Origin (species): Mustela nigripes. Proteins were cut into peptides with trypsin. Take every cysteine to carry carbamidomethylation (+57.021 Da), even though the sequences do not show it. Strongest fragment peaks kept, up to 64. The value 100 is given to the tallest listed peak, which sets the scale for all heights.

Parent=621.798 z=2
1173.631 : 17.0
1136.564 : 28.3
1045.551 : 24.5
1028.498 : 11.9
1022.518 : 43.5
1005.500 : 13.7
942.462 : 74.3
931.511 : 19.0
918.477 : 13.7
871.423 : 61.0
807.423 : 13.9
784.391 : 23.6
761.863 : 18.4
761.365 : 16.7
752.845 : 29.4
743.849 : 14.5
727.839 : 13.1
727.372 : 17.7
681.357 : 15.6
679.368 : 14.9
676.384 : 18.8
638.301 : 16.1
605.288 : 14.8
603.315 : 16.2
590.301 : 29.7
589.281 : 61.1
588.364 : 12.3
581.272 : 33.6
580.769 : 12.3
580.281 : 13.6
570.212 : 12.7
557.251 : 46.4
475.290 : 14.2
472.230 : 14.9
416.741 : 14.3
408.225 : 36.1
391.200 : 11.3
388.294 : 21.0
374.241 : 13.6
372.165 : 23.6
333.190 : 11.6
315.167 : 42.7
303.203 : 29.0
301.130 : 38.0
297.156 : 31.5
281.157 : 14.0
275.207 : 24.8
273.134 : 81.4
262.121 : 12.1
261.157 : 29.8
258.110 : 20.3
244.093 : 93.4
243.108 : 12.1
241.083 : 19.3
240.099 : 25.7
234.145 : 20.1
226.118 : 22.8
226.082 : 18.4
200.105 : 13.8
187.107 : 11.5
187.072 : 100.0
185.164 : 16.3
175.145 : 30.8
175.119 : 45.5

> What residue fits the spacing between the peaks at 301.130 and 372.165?
Taking the difference yields 71.035, in agreement with alanine (A), residue mass 71.037.

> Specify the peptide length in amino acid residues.
Peptide length = 11 residues.

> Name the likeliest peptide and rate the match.
NWASGHDLQSK (confidence 99%)

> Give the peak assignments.
- y2, 234.145
- y4, 475.290
- y6, 727.372
- y7, 784.391
- y8, 871.423
- y9, 942.462
- b2, 301.130
- b3, 372.165
- a2, 273.134

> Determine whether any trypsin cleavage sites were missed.
None.